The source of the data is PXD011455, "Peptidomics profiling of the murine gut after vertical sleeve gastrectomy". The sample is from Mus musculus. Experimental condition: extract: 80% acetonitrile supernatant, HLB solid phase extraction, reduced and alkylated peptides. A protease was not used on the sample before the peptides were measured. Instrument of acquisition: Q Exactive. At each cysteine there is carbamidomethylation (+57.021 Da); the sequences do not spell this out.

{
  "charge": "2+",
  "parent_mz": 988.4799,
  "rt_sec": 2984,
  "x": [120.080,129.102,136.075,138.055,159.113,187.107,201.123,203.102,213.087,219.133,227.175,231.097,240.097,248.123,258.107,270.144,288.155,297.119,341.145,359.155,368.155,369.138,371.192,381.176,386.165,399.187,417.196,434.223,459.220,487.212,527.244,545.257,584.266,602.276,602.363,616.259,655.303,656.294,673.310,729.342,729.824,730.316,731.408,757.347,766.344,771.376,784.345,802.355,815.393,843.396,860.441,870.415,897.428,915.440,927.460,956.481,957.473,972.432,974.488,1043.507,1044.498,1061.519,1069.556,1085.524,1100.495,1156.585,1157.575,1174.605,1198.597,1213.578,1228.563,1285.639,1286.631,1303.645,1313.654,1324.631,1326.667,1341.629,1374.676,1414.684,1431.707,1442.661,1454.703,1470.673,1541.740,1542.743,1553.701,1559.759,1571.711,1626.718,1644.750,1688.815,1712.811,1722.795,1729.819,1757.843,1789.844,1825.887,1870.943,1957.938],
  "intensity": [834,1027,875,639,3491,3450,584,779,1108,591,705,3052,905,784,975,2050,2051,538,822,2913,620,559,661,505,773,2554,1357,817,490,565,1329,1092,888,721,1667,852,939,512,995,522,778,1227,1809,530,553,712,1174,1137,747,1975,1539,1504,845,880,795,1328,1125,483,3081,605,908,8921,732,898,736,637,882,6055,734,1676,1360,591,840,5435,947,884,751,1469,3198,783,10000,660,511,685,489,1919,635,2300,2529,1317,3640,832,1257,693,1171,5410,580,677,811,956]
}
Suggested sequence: SVTEQGAELSNEERNLLS
Confidence in the match: 99%
Next best: nothing close
Monoisotopic mass: 1974.9494 Da; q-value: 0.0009
Assignments:
219.13  y2
602.36  y5
731.41  y6
860.44  y7
974.49  y8
1061.52  y9
1174.61  y10
1303.65  y11
1374.68  y12
1431.71  y13
1559.76  y14
1688.82  y15
1789.84  y16
187.11  b2
288.16  b3
417.20  b4
545.26  b5
602.28  b6
673.31  b7
802.36  b8
915.44  b9
1644.75  b15
1757.84  b16
201.12  y2-18
956.48  y8-18
957.47  y8-17
1043.51  y9-18
1044.50  y9-17
1156.59  y10-18
1157.58  y10-17
1285.64  y11-18
1286.63  y11-17
1414.68  y13-17
1541.74  y14-18
1542.74  y14-17
771.38  y14-18^2
270.14  b3-18
399.19  b4-18
527.24  b5-18
584.27  b6-18
655.30  b7-18
656.29  b7-17
784.35  b8-18
897.43  b9-18
757.35  b14-17^2
1626.72  b15-18
870.42  b16-18^2
159.11  a2
1729.82  a16
203.10  int TE-28
213.09  int TE-18
227.18  int LL
231.10  int TE
240.10  int EQ-18
258.11  int EQ
341.15  int TEQ-18
359.16  int TEQ
371.19  int GAEL
386.17  int EQGA